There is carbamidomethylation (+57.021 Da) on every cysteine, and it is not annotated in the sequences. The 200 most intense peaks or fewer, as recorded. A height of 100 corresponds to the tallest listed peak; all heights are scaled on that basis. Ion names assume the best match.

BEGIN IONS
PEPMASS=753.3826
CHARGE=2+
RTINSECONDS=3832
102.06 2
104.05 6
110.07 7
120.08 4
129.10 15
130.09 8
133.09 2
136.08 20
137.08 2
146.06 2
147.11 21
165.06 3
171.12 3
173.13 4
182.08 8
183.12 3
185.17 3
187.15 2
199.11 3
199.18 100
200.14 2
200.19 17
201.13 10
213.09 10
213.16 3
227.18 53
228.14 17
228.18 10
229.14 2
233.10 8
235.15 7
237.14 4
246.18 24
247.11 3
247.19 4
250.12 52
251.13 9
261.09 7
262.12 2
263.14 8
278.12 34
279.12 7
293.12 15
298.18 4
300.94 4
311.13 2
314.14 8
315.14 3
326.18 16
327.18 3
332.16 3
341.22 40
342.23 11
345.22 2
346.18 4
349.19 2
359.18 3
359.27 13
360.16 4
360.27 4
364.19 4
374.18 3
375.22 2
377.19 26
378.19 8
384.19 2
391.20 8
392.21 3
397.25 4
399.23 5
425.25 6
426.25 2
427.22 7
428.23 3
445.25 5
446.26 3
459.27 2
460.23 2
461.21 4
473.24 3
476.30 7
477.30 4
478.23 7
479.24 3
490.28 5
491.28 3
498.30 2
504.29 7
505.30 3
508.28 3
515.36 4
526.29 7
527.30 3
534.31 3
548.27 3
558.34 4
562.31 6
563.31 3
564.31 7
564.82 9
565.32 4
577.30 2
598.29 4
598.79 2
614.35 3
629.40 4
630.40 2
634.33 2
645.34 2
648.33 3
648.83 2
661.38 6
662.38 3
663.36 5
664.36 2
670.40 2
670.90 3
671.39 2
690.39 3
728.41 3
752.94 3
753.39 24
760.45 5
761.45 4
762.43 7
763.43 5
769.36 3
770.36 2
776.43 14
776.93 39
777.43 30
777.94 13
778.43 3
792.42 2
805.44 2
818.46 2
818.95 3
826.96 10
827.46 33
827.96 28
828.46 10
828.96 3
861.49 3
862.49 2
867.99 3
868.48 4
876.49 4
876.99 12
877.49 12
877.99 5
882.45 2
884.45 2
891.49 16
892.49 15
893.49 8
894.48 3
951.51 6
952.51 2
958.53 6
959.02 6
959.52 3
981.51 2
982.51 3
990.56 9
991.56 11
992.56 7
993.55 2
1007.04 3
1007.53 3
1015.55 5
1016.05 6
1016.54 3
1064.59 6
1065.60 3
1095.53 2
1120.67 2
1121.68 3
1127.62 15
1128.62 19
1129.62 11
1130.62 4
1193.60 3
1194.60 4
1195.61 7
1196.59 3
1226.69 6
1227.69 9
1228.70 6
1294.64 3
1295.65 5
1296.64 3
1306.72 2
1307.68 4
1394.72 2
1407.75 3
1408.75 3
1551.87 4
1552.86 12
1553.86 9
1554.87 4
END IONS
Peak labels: Imm-E at 102.06 | Imm-M at 104.05 | Imm-F at 120.08 | Imm-Y at 136.08 | Imm-Y iso1 at 137.08 | y1 at 182.08 | y2-18 at 293.12 | y2 at 311.13 | b4-17 at 445.25 | b4-17 iso1 at 446.26 | b5 at 577.30 | a6 at 662.38 | b6 at 690.39 | b8 at 951.51 | b8 iso1 at 952.51 | b9 at 1064.59 | b9 iso1 at 1065.60 | b10 at 1195.61
Peptide matches: {"IKGYDIFNLMEY": "90%"}
Modified residues: none | Cleavages seen: 6 of 11 | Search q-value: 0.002 | From protein: Adenine phosphoribosyltransferase (apt, A0AAW9JNY2) | Taxon: Carnobacterium maltaromaticum | Precursor neutral mass: 1504.751 Da

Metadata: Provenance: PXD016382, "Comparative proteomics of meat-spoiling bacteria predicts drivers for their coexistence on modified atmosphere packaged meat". Sample conditions: material: bacterial cells; medium: meat simulation medium; time: exponential growth phase. Cleavage enzyme: trypsin. Spectra were recorded on Q Exactive HF-X using HCD fragmentation.